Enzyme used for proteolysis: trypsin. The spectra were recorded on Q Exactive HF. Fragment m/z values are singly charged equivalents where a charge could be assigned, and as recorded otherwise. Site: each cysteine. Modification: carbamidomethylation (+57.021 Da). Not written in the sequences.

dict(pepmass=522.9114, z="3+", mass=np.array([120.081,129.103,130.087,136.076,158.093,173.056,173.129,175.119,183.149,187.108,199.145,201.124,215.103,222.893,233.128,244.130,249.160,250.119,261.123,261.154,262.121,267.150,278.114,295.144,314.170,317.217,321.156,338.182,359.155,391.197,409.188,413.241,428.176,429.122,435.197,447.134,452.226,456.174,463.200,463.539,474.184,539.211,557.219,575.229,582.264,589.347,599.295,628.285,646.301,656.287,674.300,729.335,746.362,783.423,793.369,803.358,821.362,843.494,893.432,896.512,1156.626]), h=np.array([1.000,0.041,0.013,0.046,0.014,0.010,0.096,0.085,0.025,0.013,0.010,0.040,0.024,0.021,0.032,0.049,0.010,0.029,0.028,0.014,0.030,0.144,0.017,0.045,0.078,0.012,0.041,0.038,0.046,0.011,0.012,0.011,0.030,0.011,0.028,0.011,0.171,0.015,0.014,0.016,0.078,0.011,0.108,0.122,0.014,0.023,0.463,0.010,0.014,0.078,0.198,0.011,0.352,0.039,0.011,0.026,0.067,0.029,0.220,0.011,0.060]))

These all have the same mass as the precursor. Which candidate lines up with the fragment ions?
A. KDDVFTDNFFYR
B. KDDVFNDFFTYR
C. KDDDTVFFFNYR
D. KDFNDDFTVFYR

Option C. Matched ions (b and y): 6 for A, 4 for B, 12 for C and 4 for D.

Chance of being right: 99%
Peak assignments:
y1	175.119
y2	338.182
y3	452.226
y4	599.295
y5	746.362
y6	893.432
b2	244.130
b3	359.155
b4	474.184
b5	575.229
b6	674.300
b7	821.362
y1-17	158.093
y2-17	321.156
y3-17	435.197
y4-17	582.264
y5-17	729.335
b4-18	456.174
b5-18	557.219
b6-18	656.287
b7-18	803.358
a6	646.301
a7	793.369
internal TV-28	173.129
internal TV	201.124
internal NY-28	250.119
internal FN	262.121
internal FF-28	267.150
internal NY	278.114
internal FF	295.144
internal FFN	409.188
internal DDDT	447.134
immonium F	120.081
immonium Y	136.076